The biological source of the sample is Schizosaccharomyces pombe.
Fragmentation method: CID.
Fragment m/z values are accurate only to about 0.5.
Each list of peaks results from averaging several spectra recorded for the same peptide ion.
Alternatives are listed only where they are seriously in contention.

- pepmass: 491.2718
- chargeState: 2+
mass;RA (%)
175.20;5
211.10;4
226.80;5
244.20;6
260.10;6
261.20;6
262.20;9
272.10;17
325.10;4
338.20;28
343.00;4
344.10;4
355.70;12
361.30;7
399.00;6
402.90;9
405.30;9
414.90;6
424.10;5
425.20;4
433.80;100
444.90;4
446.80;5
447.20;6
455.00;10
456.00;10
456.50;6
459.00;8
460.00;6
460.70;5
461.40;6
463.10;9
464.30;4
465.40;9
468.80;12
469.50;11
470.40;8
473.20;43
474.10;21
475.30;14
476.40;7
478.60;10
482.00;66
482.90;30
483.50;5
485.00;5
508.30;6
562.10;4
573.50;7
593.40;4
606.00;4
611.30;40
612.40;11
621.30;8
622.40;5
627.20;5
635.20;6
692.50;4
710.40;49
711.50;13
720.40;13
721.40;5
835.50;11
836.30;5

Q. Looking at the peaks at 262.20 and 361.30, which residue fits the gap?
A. It works out to 99.10, which fits valine (V) (residue mass 99.07).

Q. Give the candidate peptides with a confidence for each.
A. DGVVHLVDK
Confidence: high, 99%

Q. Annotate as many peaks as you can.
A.
262.20  y2
361.30  y3
611.30  y5
710.40  y6
355.70  y6++
405.30  y7++
433.80  y8++
272.10  b3
508.30  b5
621.30  b6
720.40  b7
835.50  b8
482.00  precursor-H2O++
612.40  y5 isotope
711.50  y6 isotope
721.40  b7 isotope

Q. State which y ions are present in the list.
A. y2, y3, y5, y6, y7 and y8.

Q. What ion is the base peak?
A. That peak, m/z 433.80, is y8++: the last 8 residues (GVVHLVDK), charge 2+.